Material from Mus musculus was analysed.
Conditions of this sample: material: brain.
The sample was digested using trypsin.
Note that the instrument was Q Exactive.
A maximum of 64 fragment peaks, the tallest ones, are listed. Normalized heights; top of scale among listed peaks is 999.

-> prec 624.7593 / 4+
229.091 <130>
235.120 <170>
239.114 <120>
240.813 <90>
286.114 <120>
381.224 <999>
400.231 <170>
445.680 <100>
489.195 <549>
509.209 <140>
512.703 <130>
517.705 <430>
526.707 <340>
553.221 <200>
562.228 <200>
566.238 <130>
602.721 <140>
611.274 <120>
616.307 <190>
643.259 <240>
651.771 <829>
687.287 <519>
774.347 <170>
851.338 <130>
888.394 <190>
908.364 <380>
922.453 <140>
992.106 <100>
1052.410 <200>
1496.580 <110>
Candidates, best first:
1. AGDQHGGGGGGGSGAAGGGGGENYDDPHK	90%
Modified residues: none
Theoretical neutral mass: 2495.0082 Da
Mass error: -0.1 ppm
Backbone bonds with an ion: 11 of 28
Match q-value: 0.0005
Taxon: Mus musculus
Precursor neutral mass: 2495.008 Da
Termini: one end was not made by the enzyme
Residues the ladder does not order: A1-H5, S13-G14, G17-E22, P27-K29
Matched peaks: 381.224 y3, 611.274 y5, 774.347 y6, 888.394 y7, 651.771 y13²⁺, 687.287 y14²⁺, 509.209 b5, 566.238 b6, 851.338 b11, 908.364 b12, 1052.410 b14, 526.707 b14²⁺, 562.228 b15²⁺, 643.259 y13-NH3²⁺, 445.680 b12-H2O²⁺, 489.195 b13-H2O²⁺, 517.705 b14-H2O²⁺, 553.221 b15-H2O²⁺, 229.091 internal GGGG, 235.120 internal PH